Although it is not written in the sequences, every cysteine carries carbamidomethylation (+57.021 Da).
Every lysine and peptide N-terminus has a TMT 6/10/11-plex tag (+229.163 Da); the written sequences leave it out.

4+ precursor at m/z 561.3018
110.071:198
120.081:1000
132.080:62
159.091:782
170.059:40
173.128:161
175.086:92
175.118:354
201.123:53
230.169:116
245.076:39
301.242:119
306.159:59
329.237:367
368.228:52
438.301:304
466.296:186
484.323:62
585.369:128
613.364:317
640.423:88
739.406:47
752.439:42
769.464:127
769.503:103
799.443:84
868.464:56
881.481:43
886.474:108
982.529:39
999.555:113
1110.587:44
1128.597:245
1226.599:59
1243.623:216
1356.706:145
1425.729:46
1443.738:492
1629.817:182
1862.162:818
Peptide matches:
- VHFWSLDETEERVPLR (99%)
Formula: C99[13C]4H157N26[15N]O29 | Precursor error: +1.6 ppm | Intensity explained: 84% | Cleavages seen: 12 of 15 | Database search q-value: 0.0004 | Source protein: C2 domain-containing protein (NEMVEDRAFT_v1g170650, A7SHC3) | Location: 261-276
Fragment matches:
| m/z | ion |
|---|---|
| 110.071 | imm H |
| 120.081 | imm F |
| 159.091 | imm W |
| 173.128 | internal SL-CO |
| 175.118 | y1 |
| 201.123 | internal SL |
| 230.169 | intact tag |
| 245.076 | internal DE |
| 301.242 | a1 |
| 329.237 | b1 |
| 368.228 | y3-NH3 |
| 438.301 | a2 |
| 466.296 | b2 |
| 484.323 | y4 |
| 585.369 | a3 |
| 613.364 | b3 |
| 640.423 | y5 |
| 752.439 | y6-NH3 |
| 769.464 | y6 |
| 799.443 | b4 |
| 868.464 | b5-H2O |
| 881.481 | y7-NH3 |
| 886.474 | b5 |
| 982.529 | y8-NH3 |
| 999.555 | b6 |
| 1110.587 | y9-H2O |
| 1128.597 | y9 |
| 1226.599 | y10-NH3 |
| 1243.623 | b8 |
| 1356.706 | y11 |
| 1425.729 | y12-H2O |
| 1443.738 | y12 |
| 1629.817 | y13 |

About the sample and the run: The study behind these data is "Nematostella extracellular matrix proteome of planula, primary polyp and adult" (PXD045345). Sample source (organism): Nematostella vectensis. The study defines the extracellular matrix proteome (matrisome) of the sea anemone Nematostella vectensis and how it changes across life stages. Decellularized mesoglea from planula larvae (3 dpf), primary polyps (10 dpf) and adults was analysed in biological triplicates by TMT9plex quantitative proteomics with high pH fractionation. Recorded for this sample: material: decellularized mesoglea (extracellular matrix). The proteins had been digested by trypsin. What were the spectra measured on? Q Exactive.